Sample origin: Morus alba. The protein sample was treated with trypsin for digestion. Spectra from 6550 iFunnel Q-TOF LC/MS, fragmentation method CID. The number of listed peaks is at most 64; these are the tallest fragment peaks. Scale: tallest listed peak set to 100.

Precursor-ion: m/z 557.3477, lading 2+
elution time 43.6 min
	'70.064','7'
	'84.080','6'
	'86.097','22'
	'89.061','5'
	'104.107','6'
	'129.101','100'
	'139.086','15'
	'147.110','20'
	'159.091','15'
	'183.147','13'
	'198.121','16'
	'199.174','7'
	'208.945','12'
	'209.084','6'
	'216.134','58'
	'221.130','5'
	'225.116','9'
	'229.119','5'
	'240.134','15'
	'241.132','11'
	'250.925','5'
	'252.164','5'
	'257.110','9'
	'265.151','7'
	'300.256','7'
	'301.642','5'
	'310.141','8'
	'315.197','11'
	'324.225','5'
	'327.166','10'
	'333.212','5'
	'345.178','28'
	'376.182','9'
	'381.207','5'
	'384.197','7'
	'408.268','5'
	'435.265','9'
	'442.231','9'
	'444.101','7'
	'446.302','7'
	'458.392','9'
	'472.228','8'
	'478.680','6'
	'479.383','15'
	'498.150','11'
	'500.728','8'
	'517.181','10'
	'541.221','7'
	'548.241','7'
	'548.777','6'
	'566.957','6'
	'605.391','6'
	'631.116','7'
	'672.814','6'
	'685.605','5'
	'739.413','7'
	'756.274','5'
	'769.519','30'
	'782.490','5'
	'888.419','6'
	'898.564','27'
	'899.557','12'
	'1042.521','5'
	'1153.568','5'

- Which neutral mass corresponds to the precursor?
  Applying (m/z − 1.00728) × 2 yields 1112.681 Da.

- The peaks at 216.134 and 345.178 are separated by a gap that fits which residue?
  A difference of 129.044 is observed; it matches glutamate (E), residue mass 129.043.

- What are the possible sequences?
  SKEPILLSVK
P(correct): 0.99
Other contenders: none found

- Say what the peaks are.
  147.110 -> y(1) | 333.212 -> y(3) | 446.302 -> y(4) | 769.519 -> y(7) | 898.564 -> y(8) | 216.134 -> b(2) | 345.178 -> b(3) | 442.231 -> b(4) | 129.101 -> y(1)-H2O | 198.121 -> b(2)-H2O | 327.166 -> b(3)-H2O | 70.064 -> imm. P | 84.080 -> imm. K-NH3 | 86.097 -> imm. L/I

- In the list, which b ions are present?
  b2, b3 and b4.